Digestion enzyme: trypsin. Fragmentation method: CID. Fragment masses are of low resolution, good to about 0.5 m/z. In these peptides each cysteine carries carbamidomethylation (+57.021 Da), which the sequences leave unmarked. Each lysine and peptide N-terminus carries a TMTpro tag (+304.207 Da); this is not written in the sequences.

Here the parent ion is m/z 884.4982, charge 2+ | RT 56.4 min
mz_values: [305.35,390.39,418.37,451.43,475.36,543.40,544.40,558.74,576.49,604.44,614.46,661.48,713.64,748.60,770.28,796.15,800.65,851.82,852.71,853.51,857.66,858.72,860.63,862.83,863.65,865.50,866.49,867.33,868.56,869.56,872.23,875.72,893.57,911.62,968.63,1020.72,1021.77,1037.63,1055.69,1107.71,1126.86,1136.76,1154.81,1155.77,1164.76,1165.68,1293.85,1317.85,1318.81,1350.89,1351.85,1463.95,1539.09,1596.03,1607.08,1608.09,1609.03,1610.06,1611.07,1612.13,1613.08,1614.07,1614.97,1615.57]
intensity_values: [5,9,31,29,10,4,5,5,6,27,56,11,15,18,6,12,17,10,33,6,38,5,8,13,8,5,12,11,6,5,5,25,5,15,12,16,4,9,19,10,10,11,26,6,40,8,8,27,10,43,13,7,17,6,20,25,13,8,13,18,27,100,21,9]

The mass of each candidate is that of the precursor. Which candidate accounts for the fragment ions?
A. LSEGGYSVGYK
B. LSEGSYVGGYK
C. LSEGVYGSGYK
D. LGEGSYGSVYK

D, namely LGEGSYGSVYK. Matched b and y fragment ions: 11 for A, 6 for B, 6 for C and 20 for D.

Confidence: 99%
Interpreted peaks: 614.46 y2, 1350.89 y10, 1164.76 y8, 857.66 y5, 418.37 b1, 451.43 y1, 604.44 b3, 1317.85 b10, 1154.81 b9, 875.72 p-H2O²⁺, 1055.69 b8, 748.60 b5, 800.65 y4, 1020.72 y6, 911.62 b6, 713.64 y3, 1351.85 y10 13C, 968.63 b7, 661.48 b4, 1136.76 b9-H2O, 1107.71 y7, 475.36 b2, 1318.81 b10 13C, 1037.63 b8-H2O, 390.39 a1, 1293.85 y9, 1165.68 y8 13C, 576.49 a3, 1155.77 b9 13C, 893.57 b6-H2O, 858.72 y5 13C, 1021.77 y6 13C